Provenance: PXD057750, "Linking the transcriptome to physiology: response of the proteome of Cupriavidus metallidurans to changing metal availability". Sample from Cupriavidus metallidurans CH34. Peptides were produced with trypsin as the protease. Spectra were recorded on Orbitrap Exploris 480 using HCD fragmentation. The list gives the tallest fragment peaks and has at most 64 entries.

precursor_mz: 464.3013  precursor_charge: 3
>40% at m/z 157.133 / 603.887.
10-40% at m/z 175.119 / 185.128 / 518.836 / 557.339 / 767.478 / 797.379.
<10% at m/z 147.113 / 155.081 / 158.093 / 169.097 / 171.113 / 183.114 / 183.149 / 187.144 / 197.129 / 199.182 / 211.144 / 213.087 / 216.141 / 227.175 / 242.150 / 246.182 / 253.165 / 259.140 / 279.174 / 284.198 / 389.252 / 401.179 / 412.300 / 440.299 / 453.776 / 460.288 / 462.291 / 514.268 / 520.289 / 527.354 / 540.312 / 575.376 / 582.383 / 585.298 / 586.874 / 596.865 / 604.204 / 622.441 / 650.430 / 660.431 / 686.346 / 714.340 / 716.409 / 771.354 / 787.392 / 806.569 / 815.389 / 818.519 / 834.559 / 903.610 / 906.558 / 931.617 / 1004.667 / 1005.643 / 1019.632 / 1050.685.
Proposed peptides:
1) ALGLIRPLPAITR, probability 99%
Chemical formula: C64H115N19O15
Calculated mass: 1389.8820 Da
Share of listed intensity explained: 74%
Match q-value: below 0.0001
Species: Cupriavidus metallidurans
Measured neutral mass: 1389.882 Da
Peak labels:
603.887 y11 2+
157.133 a2
767.478 y7
175.119 y1
185.128 b2
557.339 y5
518.836 y9 2+
575.376 y10 2+
660.431 y12 2+
259.140 y2-NH3
171.113 int(LG)
440.299 int(GLIR)
460.288 y4
931.617 b9
158.093 y1-NH3
242.150 b3
906.558 y8-NH3
903.610 a9
169.097 int(PA)
183.149 int(PL-CO)
279.174 y5 2+
389.252 y3
453.776 y8-NH3 2+
1019.632 y9-NH3
462.291 y8 2+
284.198 int(LGL)
834.559 b8
540.312 y5-NH3
227.175 int(LI)
211.144 int(PL)
199.182 int(LI-CO)